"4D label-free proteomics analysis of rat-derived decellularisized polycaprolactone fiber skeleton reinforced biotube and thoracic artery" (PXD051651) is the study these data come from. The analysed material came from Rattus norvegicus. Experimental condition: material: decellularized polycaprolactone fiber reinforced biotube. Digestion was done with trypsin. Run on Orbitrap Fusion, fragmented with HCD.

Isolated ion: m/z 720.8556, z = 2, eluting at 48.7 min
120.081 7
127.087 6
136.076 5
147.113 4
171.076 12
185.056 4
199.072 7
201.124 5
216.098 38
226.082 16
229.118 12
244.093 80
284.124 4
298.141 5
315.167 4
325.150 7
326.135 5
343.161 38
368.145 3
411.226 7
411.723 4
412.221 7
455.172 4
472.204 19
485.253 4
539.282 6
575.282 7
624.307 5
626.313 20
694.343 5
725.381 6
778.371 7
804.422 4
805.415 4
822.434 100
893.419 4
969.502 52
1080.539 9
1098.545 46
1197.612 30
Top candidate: NEVEFPVSQYTK, secure
Modified residues: none
Chemical formula: C65H97N15O22
Bond coverage: 9 of 11
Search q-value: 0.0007
Protein's organism: Rattus norvegicus
Neutral mass: 1439.697 Da
Interpreted peaks: F immonium (120.081) | Y immonium (136.076) | y1 (147.113) | internal EV-CO (201.124) | a2 (216.098) | b2-H2O (226.082) | internal EV (229.118) | b2 (244.093) | a3 (315.167) | b3-H2O (325.150) | b3-NH3 (326.135) | b3 (343.161) | y3 (411.226) | y7^2 (411.723) | internal PVSQ (412.221) | b4-NH3 (455.172) | b4 (472.204) | y8^2 (485.253) | y4 (539.282) | internal PVSQY (575.282) | y5 (626.313) | y6 (725.381) | y7-H2O (804.422) | y7-NH3 (805.415) | y7 (822.434) | y8 (969.502) | y9-H2O (1080.539) | y9 (1098.545) | y10 (1197.612)